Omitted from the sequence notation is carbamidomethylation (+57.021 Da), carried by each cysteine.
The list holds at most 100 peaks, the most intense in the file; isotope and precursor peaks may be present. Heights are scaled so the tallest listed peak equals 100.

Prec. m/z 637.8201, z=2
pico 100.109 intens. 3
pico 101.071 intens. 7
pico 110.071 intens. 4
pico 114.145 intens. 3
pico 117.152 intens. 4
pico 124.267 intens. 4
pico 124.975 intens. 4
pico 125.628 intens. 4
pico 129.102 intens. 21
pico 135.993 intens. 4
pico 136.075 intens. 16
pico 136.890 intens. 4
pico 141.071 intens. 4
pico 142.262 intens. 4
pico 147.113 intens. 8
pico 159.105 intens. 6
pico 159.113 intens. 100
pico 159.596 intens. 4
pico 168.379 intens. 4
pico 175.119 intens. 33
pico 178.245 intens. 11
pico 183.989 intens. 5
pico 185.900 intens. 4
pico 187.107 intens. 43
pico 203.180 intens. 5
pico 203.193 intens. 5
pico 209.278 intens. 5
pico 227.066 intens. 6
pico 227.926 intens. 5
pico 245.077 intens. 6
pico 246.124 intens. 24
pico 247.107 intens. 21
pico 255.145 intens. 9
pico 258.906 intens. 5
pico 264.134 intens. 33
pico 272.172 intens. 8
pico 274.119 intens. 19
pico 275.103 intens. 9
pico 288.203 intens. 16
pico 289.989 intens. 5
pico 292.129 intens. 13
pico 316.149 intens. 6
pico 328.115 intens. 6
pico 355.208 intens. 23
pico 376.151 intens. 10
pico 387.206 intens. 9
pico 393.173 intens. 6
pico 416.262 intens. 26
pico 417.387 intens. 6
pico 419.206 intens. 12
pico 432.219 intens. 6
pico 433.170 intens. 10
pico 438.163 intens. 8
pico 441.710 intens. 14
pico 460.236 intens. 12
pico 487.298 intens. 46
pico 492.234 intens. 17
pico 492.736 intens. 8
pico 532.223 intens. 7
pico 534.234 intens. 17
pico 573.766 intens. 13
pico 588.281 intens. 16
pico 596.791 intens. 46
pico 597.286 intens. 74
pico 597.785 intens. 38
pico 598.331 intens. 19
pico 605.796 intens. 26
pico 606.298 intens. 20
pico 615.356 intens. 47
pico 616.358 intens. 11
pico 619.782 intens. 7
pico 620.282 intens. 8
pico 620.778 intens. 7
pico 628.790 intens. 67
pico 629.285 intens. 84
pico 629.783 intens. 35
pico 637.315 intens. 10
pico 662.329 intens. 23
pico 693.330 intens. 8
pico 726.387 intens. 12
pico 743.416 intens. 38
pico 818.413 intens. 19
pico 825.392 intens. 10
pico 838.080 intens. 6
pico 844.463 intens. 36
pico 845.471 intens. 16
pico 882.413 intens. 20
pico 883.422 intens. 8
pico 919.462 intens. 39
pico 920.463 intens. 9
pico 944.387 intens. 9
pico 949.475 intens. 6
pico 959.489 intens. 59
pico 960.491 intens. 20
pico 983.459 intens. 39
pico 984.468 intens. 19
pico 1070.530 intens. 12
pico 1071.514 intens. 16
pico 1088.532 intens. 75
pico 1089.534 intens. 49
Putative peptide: SVEDTQQAQLR
Confidence: secure, 99%
Molecular formula: C51H87N17O21 | Intensity explained: 38% | Bonds covered: 9 of 10
Labelled peaks: 175.119 -> y1, 288.203 -> y2, 416.262 -> y3, 487.298 -> y4, 615.356 -> y5, 743.416 -> y6, 844.463 -> y7, 959.489 -> y8, 1088.532 -> y9, 187.107 -> b2, 316.149 -> b3, 532.223 -> b5, 598.331 -> y5-NH3, 726.387 -> y6-NH3, 1070.530 -> y9-H2O, 1071.514 -> y9-NH3, 159.113 -> a2, 101.071 -> imm. Q, 616.358 -> y5 isotope, 845.471 -> y7 isotope, 960.491 -> y8 isotope, 1089.534 -> y9 isotope
Likely co-fragmented peptide: QYTGYKDM(+15.99)PR/2 at m/z 637.79, with 272.172 -> y2, 292.129 -> b2, 419.206 -> y3, 534.234 -> y4, 662.329 -> y5, 825.392 -> y6, 882.413 -> y7, 983.459 -> y8

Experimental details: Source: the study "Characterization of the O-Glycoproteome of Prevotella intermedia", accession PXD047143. The sample comes from Prevotella intermedia ATCC 25611 = DSM 20706. Enzyme used for proteolysis: trypsin. Instrument = Orbitrap Fusion Lumos.